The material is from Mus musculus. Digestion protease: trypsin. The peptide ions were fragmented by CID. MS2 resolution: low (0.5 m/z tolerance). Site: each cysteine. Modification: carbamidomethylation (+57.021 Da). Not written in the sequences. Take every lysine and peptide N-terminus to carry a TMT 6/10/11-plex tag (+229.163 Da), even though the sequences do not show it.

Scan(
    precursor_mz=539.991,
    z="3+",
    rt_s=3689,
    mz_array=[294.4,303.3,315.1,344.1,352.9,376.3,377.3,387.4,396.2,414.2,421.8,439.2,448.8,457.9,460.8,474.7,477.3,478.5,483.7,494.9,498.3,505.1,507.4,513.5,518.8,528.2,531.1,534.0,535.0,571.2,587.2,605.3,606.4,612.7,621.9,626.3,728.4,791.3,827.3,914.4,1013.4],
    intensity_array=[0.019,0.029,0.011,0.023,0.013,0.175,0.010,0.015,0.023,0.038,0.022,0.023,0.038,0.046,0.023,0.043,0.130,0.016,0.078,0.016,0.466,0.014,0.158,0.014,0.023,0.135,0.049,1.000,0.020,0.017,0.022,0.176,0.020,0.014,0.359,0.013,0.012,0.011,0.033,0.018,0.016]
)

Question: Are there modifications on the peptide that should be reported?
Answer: No modification to report.

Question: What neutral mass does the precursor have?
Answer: 1616.951 Da, from (m/z − 1.00728) × 3.

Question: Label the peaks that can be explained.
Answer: y1 (376.3) | y2 (477.3) | y3 (605.3) | y3(2+) (303.3) | y5(2+) (396.2) | y8(2+) (531.1) | b7 (827.3) | b7(2+) (414.2) | b8(2+) (457.9) | b9(2+) (507.4) | b11(2+) (621.9) | y3-H2O (587.2) | b8-H2O(2+) (448.8) | b9-H2O(2+) (498.3) | prec-H2O(3+) (534.0) | y1 iso1 (377.3) | y3 iso1 (606.4)

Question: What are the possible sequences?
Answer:
1) SGPSVAVSVQTK, probability 0.99

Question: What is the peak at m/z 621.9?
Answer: The signal at m/z 621.9 is annotated b11(2+): the first 11 residues (SGPSVAVSVQT), charge 2+.

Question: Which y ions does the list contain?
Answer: y1, y2, y3, y5 and y8.